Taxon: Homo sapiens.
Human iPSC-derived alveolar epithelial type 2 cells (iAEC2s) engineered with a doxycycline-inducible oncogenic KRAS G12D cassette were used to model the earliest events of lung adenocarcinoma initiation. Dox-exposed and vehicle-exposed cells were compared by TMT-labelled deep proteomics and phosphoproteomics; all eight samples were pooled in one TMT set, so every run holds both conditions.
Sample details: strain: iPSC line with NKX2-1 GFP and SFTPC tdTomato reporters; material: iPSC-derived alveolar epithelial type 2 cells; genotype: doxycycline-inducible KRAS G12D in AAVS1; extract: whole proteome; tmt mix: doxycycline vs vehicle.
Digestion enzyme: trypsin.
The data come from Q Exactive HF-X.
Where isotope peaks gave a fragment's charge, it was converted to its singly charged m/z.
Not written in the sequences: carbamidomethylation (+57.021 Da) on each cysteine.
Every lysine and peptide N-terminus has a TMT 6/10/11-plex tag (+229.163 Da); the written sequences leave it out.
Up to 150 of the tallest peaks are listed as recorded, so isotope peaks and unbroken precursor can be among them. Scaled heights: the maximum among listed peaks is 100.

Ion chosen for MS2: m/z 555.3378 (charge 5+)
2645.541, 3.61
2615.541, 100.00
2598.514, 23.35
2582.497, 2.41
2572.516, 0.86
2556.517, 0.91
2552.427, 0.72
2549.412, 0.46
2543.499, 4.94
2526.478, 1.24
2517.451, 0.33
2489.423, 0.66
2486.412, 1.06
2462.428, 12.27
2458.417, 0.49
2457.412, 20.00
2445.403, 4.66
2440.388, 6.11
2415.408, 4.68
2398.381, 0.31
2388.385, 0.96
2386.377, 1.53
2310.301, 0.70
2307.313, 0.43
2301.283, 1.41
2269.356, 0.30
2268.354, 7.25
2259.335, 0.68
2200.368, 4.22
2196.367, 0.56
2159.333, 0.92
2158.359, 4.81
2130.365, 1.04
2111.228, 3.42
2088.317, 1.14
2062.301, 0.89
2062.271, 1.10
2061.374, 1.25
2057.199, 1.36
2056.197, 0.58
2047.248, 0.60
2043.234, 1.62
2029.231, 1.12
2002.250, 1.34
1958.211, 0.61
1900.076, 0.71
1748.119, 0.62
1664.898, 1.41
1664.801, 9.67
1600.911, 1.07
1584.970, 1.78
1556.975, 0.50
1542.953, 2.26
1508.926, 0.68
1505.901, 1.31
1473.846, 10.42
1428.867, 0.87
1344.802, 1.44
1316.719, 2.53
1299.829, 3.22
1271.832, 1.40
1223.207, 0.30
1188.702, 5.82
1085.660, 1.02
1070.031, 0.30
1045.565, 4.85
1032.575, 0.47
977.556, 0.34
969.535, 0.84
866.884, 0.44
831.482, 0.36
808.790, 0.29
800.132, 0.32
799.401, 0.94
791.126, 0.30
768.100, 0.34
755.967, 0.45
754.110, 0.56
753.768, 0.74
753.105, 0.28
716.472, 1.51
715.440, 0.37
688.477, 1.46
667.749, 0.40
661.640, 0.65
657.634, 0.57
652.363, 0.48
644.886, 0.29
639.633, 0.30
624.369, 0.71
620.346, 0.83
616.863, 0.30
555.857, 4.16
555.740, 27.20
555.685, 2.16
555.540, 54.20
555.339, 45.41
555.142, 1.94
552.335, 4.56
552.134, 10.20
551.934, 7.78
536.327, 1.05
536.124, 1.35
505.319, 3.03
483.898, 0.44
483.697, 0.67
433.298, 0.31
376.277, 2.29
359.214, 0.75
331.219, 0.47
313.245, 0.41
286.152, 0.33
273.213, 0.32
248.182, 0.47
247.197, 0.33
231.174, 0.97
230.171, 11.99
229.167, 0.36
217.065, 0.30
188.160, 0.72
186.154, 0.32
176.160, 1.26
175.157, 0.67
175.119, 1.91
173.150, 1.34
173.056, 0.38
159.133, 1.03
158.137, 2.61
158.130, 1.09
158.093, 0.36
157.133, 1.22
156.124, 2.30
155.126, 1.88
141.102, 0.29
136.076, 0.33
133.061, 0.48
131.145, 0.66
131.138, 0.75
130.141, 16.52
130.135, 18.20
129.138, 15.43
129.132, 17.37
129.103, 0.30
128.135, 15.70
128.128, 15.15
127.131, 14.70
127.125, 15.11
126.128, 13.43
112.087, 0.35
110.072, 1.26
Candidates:
1. EKPKEERPNKDEK 90%
Mods: only the fixed ones | Calculated mass: 2771.6520 Da | Precursor error: +0.2 ppm | Share of listed intensity explained: 55% | Source protein: THO complex subunit 2 (THOC2, Q8NI27) | Neutral mass: 2771.653 Da | Order not fixed by the main ion series: P3-E5, P8-K10
Identified fragments: 112.087 R-NH3 immonium, 126.128 reporter ion, 127.125 reporter ion, 127.131 reporter ion, 128.128 reporter ion, 128.135 reporter ion, 129.132 reporter ion, 129.138 reporter ion, 130.135 reporter ion, 130.141 reporter ion, 131.138 reporter ion, 131.145 reporter ion, 230.171 whole tag, 231.174 whole tag M+1, 331.219 a_1, 359.214 b_1, 376.277 y_1, 483.697 y_12(5+), 483.898 y_12(5+) M+1, 505.319 y_2, 551.934 precursor-NH3(5+), 552.134 precursor-NH3(5+) M+1, 552.335 precursor-NH3(5+) M+2, 555.339 precursor(5+), 555.540 precursor(5+) M+1, 555.740 precursor(5+) M+2, 620.346 y_3, 688.477 a_2, 716.472 b_2, 1188.702 y_6, 1271.832 a_5, 1299.829 b_5, 1344.802 y_7, 1428.867 b_6, 1473.846 y_8, 1556.975 a_7, 1584.970 b_7, 2057.199 y_11, 2268.354 b_11, 2269.356 b_11 M+1